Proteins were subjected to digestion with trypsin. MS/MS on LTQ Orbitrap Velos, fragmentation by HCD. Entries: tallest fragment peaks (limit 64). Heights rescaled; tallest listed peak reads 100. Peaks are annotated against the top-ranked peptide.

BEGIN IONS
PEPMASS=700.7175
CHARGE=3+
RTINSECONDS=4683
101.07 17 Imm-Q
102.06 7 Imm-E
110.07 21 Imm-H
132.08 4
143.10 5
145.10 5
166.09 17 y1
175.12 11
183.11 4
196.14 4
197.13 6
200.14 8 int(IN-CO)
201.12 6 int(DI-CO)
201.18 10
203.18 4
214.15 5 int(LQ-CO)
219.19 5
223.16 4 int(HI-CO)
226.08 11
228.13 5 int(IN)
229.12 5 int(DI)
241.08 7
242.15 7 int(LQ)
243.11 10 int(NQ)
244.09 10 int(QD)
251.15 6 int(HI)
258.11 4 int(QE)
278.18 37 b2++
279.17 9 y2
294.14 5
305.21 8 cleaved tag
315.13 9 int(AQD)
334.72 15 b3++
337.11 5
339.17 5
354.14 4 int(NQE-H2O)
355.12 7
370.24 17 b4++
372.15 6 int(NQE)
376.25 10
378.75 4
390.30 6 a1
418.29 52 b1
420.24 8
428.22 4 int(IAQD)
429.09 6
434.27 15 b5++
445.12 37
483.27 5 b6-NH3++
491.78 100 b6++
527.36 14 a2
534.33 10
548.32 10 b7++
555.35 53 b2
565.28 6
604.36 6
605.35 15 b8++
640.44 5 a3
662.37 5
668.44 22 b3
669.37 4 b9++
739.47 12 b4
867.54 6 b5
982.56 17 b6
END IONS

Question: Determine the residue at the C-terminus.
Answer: That is phenylalanine (F).

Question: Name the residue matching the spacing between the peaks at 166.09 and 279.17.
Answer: Between the peaks lies a gap of 113.08, matching leucine or isoleucine (L/I), for which the residue mass is 113.08.

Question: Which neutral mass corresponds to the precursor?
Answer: The m/z less the proton mass (1.00728), all multiplied by 3, is 2099.131 Da.

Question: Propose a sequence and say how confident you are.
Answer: [iTRAQ8plex]-LHIAQDINQENLQLF
Match confidence: firm

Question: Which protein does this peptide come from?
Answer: Protein NDRG3 (Ndrg3, Q6AYR2, Rattus norvegicus), residues 211 to 225; number of other genes with the same peptide: 3.

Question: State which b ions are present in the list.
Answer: b1, b2, b3, b4, b5, b6, b7, b8 and b9.